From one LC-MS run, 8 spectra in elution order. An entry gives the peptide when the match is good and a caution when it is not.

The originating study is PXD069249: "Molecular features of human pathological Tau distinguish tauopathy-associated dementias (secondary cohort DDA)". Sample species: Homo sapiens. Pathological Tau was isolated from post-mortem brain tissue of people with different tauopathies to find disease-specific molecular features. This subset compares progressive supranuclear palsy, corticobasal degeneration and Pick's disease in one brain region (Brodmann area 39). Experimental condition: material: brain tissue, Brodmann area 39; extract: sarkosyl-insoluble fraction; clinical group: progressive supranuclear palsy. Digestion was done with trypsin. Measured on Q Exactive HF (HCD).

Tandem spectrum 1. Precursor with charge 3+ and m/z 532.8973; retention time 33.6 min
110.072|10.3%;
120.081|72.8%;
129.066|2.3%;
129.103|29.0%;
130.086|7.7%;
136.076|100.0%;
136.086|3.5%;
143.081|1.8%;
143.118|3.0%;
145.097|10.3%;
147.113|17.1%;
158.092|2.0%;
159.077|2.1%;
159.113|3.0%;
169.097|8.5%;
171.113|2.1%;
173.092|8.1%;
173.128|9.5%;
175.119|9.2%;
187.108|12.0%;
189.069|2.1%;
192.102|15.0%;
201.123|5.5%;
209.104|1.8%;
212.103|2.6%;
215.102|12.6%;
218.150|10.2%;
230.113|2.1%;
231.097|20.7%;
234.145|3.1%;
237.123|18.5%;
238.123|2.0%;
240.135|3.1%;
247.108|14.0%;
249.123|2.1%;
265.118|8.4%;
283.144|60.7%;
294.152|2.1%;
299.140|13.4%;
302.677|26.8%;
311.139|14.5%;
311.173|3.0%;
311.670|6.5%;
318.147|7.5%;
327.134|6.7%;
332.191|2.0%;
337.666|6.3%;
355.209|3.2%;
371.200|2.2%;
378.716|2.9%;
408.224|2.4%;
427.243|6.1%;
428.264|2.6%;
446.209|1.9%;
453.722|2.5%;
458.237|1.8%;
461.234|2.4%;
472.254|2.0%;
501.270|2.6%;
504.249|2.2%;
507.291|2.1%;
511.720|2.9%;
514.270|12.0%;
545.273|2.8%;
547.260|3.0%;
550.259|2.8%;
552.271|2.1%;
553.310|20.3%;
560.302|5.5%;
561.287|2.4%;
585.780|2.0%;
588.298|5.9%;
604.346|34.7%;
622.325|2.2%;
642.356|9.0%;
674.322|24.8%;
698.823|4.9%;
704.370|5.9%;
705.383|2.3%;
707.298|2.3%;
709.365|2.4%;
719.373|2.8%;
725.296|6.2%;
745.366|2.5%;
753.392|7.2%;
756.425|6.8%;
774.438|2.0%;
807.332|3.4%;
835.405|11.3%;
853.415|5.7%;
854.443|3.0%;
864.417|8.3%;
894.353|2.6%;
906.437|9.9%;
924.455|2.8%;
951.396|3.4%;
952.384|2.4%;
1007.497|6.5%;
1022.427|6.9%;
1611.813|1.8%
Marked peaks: 110.072 is imm(H); 120.081 is imm(F); 129.066 is internal AG; 129.103 is y1-H2O; 130.086 is y1-NH3; 136.076 is imm(Y); 145.097 is internal TA-CO; 147.113 is y1; 173.092 is internal TA; 201.123 is y2-NH3; 209.104 is internal HA; 212.103 is internal TAG-H2O; 218.150 is y2; 230.113 is internal TAG; 237.123 is internal YT-CO; 247.108 is internal YT-H2O; 265.118 is internal YT; 283.144 is a2; 299.140 is internal YY-CO; 311.139 is b2; 311.670 is y6-H3PO4(2+); 327.134 is internal YY; 355.209 is y3; 446.209 is a3; 511.720 is y10(2+); 553.310 is y5; 709.365 is y7-H3PO4; 853.415 is y9-H3PO4; 924.455 is y10-H3PO4; 951.396 is y9; 1022.427 is y10
Assignment: FYYTAGSSS(ph)PTHAK (confidence 0.95)
Precursor error: +2.7 ppm

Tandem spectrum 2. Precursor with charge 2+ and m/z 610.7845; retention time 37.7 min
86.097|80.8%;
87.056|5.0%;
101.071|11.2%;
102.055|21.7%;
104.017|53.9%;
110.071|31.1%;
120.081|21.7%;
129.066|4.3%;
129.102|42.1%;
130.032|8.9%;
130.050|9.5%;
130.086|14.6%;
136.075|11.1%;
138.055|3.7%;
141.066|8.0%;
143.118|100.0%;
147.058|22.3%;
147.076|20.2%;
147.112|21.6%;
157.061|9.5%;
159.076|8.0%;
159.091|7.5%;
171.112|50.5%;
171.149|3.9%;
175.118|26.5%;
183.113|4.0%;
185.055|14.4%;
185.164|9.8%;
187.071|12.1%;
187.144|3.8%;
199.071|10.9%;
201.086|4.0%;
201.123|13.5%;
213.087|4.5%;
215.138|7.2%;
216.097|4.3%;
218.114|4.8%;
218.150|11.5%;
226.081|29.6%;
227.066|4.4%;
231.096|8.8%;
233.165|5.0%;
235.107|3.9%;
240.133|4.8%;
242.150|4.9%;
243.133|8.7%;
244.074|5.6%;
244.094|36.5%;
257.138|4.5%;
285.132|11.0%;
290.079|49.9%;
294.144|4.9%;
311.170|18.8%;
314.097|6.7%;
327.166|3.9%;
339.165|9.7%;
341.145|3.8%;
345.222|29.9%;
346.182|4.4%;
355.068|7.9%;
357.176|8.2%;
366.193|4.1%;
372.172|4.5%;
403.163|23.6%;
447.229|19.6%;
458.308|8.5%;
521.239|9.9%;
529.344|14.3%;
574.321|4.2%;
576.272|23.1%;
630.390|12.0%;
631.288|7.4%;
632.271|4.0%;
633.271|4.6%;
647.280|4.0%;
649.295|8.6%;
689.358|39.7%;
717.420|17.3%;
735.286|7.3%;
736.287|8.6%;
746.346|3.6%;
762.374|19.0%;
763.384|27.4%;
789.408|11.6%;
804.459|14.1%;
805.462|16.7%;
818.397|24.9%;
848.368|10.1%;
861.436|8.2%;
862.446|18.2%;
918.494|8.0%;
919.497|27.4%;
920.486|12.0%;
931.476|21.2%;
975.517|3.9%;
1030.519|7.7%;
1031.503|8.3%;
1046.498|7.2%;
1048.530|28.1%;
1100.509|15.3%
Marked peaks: 86.097 is imm(L/I); 87.056 is imm(N); 102.055 is imm(E); 147.058 is a1; 175.118 is y1; 290.079 is b2; 346.182 is y3; 372.172 is internal ELE; 403.163 is b3; 447.229 is y4; 576.272 is y5; 689.358 is y6; 818.397 is y7; 931.476 is y8; 1046.498 is y9
Assignment: C(pam)DLELETNGR (confidence 0.90)
Precursor error: +3.4 ppm | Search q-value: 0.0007

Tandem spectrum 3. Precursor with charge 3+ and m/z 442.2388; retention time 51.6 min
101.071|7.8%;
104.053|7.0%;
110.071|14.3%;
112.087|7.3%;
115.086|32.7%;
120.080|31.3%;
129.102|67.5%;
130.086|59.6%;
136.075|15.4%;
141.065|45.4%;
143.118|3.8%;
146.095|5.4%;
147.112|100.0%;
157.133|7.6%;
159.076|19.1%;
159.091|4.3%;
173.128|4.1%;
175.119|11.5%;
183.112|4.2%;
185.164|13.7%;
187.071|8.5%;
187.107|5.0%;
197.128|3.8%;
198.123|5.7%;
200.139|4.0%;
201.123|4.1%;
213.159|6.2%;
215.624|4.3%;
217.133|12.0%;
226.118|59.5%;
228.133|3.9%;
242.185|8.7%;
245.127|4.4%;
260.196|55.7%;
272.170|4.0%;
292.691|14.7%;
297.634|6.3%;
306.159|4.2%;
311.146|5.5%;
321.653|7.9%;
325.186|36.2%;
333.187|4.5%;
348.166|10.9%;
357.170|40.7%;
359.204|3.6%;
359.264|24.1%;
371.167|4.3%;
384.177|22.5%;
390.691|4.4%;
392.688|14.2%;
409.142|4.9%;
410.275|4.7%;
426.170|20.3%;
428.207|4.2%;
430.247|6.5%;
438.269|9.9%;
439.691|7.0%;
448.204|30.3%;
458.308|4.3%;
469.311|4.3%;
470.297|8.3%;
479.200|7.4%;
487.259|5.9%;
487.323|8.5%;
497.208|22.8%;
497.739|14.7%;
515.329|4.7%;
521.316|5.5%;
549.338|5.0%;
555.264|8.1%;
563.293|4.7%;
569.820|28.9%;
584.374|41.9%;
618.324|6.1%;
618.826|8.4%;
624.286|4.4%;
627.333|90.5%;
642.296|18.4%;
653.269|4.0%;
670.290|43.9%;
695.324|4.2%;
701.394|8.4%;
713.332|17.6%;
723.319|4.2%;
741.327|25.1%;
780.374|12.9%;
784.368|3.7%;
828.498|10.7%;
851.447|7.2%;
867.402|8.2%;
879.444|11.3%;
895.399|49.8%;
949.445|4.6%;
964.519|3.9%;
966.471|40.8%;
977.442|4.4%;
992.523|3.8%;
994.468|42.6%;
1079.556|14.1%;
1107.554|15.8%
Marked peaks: 101.071 is imm(Q); 112.087 is imm(R-NH3); 120.080 is imm(F); 129.102 is y1-H2O; 130.086 is y1-NH3; 147.112 is y1; 159.076 is a2; 187.071 is b2; 242.185 is y2-H2O; 260.196 is y2; 292.691 is y5(2+); 297.634 is b6(2+); 311.146 is internal D(-h2o)GR; 325.186 is internal PQV; 359.264 is y3; 371.167 is b7(2+); 426.170 is internal DD(-h2o)GR; 438.269 is internal PQVI; 469.311 is y4-H2O; 470.297 is y4-NH3; 479.200 is b5-H2O; 487.323 is y4; 497.208 is b5; 521.316 is y9(2+); 569.820 is y10(2+); 584.374 is y5; 618.324 is y11-H2O(2+); 618.826 is y11-NH3(2+); 627.333 is y11(2+); 713.332 is a7; 723.319 is b7-H2O; 741.327 is b7; 828.498 is y7
Assignment: ADD(-h2o)GRPFPQVIK (confidence 0.90)
Precursor error: +0.8 ppm | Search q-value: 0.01

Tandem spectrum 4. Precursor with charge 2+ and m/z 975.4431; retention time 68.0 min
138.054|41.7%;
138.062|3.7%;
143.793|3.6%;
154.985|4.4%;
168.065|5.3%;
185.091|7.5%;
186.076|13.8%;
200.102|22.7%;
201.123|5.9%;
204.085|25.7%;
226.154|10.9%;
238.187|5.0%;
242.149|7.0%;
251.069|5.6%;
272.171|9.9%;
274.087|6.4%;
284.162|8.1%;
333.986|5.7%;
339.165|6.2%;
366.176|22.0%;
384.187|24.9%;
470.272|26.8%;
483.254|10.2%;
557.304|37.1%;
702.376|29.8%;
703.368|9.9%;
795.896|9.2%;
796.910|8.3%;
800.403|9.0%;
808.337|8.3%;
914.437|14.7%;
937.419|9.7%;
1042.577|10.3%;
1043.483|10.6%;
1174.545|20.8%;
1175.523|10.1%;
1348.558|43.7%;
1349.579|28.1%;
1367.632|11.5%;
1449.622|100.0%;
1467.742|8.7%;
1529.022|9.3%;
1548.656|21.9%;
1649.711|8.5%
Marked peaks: 185.091 is internal SP; 200.102 is b2; 201.123 is internal TV; 272.171 is y2; 384.187 is b4-H2O; 470.272 is y4; 483.254 is b5-H2O; 557.304 is y5; 800.403 is y7; 914.437 is y8; 1043.483 is y9; 1174.545 is y10; 1348.558 is y11; 1449.622 is y12; 1649.711 is y14
Assignment: AQTTVTC(pam)MENGWSPTPR (confidence 0.90)
Precursor error: -2.8 ppm | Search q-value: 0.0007

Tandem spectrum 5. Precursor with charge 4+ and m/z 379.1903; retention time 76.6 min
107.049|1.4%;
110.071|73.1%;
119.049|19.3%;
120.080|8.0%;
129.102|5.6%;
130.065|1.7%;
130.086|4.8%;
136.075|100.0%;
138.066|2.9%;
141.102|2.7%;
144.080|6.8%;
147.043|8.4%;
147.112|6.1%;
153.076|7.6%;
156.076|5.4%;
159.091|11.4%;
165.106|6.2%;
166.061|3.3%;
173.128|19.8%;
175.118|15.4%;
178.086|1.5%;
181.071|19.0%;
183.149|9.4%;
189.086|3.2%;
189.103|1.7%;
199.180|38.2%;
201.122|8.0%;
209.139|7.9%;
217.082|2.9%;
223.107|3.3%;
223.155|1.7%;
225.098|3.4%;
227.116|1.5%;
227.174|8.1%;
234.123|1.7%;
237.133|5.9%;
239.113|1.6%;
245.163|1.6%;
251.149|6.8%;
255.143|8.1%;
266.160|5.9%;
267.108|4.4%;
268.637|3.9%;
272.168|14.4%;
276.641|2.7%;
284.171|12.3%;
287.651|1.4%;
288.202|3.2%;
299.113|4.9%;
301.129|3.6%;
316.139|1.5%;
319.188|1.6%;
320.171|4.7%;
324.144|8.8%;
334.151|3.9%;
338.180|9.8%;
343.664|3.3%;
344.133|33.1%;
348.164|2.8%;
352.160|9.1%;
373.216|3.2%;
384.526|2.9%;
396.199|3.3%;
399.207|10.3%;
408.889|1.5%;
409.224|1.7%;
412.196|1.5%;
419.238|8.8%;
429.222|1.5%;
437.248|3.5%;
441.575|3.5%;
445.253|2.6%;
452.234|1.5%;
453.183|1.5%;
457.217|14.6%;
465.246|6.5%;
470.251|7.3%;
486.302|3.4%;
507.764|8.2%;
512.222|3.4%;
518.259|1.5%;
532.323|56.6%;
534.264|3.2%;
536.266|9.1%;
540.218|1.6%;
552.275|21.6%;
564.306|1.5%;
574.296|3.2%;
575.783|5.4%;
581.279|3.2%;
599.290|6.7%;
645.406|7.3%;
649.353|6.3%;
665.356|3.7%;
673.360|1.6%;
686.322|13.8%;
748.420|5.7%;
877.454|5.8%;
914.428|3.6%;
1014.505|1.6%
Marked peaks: 110.071 is imm(H); 129.102 is y1-H2O; 130.086 is y1-NH3; 136.075 is imm(Y); 147.112 is y1; 159.091 is imm(W); 223.107 is a2; 227.116 is y3-NH3(2+); 266.160 is y2-H2O; 284.171 is y2; 320.171 is internal SLH-H2O; 338.180 is internal SLH; 343.664 is y5(2+); 352.160 is internal HVD; 437.248 is internal SLHV; 453.183 is internal EWH; 465.246 is internal LHVD; 470.251 is y3; 540.218 is internal SEWH; 575.783 is y9(2+); 581.279 is y4-H2O; 599.290 is y4; 686.322 is y5; 914.428 is y7
Assignment: YSLHVDISEWHK (confidence 0.98)
Precursor error: -2.7 ppm | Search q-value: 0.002

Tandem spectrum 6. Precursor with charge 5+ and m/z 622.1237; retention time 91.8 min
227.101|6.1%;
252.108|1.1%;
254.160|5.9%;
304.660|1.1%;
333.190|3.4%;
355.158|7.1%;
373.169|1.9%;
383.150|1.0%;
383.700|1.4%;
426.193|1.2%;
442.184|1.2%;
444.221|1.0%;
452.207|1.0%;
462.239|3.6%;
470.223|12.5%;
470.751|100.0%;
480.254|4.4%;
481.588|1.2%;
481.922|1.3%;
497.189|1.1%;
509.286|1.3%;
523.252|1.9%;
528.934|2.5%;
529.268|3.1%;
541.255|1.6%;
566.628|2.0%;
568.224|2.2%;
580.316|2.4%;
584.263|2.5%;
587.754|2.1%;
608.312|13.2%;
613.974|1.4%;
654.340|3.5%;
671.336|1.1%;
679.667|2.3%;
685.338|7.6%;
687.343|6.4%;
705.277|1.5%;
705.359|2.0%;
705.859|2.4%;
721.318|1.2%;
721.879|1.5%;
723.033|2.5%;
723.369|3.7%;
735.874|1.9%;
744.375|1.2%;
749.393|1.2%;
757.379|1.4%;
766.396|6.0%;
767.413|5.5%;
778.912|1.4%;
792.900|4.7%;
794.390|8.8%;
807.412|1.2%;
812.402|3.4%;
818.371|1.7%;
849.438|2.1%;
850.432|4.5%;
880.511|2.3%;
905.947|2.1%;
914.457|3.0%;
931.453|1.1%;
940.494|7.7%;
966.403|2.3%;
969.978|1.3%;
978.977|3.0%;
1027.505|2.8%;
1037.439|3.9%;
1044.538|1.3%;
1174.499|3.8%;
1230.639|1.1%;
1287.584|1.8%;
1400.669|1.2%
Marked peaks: 227.101 is internal PE; 252.108 is internal HN; 254.160 is internal PR; 333.190 is y2; 355.158 is internal PEQ; 373.169 is internal TGVD; 383.150 is internal HAC(pam); 444.221 is y3-NH3; 462.239 is y7-NH3(2+); 470.223 is internal PTGVD; 470.751 is y7(2+); 480.254 is internal PRPE; 497.189 is internal C(pam)AHN; 541.255 is internal PEQSV; 566.628 is b15(3+); 608.312 is internal PRPEQ; 654.340 is b6; 687.343 is y5; 705.359 is y12(2+); 705.859 is y12(2+)+i; 723.033 is b20(3+); 723.369 is b20(3+)+i; 794.390 is internal PRPEQW; 807.412 is b22(3+); 849.438 is b15(2+); 880.511 is b8; 940.494 is y7
Assignment: IPEQSVLLLHAC(pam)AHNPTGVDPRPEQWK (confidence 0.35) or something unlisted (confidence 0.65)

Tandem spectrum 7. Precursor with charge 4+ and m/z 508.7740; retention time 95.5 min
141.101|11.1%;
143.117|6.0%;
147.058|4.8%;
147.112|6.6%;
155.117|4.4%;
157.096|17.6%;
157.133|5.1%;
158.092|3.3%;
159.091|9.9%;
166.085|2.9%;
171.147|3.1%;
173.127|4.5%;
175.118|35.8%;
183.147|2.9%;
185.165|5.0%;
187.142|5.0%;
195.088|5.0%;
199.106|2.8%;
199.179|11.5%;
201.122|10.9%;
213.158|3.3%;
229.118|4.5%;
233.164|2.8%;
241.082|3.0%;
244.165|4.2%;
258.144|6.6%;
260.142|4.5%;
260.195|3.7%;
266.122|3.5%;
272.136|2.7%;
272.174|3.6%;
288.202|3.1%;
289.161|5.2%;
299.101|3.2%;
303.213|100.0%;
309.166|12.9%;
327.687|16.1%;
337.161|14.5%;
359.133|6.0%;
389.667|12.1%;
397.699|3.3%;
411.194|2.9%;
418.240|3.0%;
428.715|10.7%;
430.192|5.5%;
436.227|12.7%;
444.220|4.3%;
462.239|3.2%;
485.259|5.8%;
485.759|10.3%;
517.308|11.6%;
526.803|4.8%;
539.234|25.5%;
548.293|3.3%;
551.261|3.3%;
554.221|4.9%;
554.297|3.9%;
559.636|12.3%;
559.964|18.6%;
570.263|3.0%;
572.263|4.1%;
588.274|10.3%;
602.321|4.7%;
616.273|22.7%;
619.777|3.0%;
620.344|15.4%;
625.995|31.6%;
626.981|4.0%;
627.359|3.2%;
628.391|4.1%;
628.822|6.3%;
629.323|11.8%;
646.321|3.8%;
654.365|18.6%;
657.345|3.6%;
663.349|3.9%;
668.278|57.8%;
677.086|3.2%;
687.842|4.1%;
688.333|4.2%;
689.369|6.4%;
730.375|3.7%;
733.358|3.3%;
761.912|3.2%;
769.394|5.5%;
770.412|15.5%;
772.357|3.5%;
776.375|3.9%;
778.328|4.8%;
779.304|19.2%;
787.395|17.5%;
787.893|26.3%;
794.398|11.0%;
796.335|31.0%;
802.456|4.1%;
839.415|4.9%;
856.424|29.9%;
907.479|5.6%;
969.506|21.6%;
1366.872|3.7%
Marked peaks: 157.096 is b2; 158.092 is y1-NH3; 175.118 is y1; 266.122 is internal GAH; 303.213 is y2; 327.687 is y5(2+); 337.161 is internal AGAH; 418.240 is y3; 428.715 is y7(2+); 485.259 is y8(2+); 517.308 is y4; 559.636 is y14(3+); 602.321 is y16(3+); 625.995 is y17(3+); 628.822 is y10(2+); 654.365 is y5; 663.349 is b8; 761.912 is y13-NH3(2+); 769.394 is y6; 770.412 is y13(2+); 856.424 is y7; 969.506 is y8
Assignment: GVAGAHGLLC(pam)LLSDHVDKR (confidence 0.75) or something unlisted (confidence 0.25)

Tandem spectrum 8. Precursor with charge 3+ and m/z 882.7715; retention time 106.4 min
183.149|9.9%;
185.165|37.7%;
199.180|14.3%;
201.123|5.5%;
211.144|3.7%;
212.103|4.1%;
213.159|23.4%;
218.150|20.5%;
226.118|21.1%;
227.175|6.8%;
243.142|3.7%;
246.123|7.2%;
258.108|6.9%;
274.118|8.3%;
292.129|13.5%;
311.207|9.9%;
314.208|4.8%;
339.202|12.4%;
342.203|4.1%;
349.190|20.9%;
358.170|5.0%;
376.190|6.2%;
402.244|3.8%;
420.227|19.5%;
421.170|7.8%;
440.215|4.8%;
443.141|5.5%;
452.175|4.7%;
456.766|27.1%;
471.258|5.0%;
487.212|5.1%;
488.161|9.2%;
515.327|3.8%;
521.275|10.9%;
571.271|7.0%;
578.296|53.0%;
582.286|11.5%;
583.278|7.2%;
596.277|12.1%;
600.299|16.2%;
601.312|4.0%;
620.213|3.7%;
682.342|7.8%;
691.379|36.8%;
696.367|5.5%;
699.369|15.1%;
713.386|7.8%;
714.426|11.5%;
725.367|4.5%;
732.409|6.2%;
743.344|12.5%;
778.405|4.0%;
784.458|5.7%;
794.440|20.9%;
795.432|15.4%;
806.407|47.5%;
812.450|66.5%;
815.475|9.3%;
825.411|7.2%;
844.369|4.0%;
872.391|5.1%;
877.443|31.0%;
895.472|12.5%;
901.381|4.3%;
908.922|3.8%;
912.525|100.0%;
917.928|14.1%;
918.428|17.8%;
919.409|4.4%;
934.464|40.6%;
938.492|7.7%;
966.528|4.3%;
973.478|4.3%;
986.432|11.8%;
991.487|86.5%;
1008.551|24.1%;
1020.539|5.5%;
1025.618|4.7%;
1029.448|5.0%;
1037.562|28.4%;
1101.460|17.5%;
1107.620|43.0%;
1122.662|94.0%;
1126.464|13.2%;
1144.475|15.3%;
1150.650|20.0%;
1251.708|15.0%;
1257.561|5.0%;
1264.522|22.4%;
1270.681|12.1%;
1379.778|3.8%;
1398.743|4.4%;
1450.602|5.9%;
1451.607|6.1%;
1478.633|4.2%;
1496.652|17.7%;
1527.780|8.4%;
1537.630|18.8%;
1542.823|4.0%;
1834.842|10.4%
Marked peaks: 185.165 is a2; 201.123 is y2-NH3; 213.159 is b2; 218.150 is y2; 314.208 is a3; 342.203 is b3; 349.190 is y3; 358.170 is internal DNK; 420.227 is y4; 471.258 is internal DNKL; 487.212 is internal EDNK; 521.275 is y5; 571.271 is b5; 578.296 is y6; 682.342 is b6-NH3; 691.379 is y7; 699.369 is b6; 784.458 is a7; 794.440 is b7-H2O; 806.407 is y8; 812.450 is b7; 877.443 is y9; 908.922 is y20-H2O(2+); 917.928 is y20(2+); 918.428 is y20(2+)+i; 934.464 is y10; 973.478 is y11-H2O; 991.487 is y11; 1834.842 is y20
Assignment: VLEDNKLP(ox)GAICS(-h2o)LTCGGADIGTAMAK (confidence 0.40) or something unlisted (confidence 0.60)